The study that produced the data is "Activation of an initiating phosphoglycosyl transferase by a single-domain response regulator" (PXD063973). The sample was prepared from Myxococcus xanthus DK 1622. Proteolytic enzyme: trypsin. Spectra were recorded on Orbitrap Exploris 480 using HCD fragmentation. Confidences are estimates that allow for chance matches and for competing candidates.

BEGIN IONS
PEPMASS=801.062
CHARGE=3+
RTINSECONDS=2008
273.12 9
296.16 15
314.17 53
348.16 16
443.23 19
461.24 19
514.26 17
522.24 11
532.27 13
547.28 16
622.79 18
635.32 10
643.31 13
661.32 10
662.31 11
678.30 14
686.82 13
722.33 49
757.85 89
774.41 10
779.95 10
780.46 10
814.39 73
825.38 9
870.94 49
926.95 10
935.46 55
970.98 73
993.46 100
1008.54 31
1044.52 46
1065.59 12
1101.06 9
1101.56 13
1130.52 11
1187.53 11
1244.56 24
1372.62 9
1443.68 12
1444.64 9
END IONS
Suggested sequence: EALFAELLAAQGGHPAYDEATAR
Estimated confidence: very strong
Competing matches: none in contention
Elemental formula: C106H161N29O35
Peak labels:
ion	m/z
b3-H2O	296.16
b3	314.17
int(FAE)	348.16
b4-H2O	443.23
b4	461.24
b5-H2O	514.26
b5	532.27
y5	547.28
y12^2	622.79
b6-H2O	643.31
b6	661.32
y6	662.31
y13-NH3^2	678.30
y13^2	686.82
y14^2	722.33
y15^2	757.85
b7	774.41
y16^2	814.39
y7	825.38
y17^2	870.94
y18-NH3^2	926.95
y18^2	935.46
y19^2	970.98
y9	993.46
y20^2	1044.52
y21^2	1101.06
y21^2 M+1	1101.56
y10	1130.52
y11	1187.53
y12	1244.56
y13	1372.62
y14	1443.68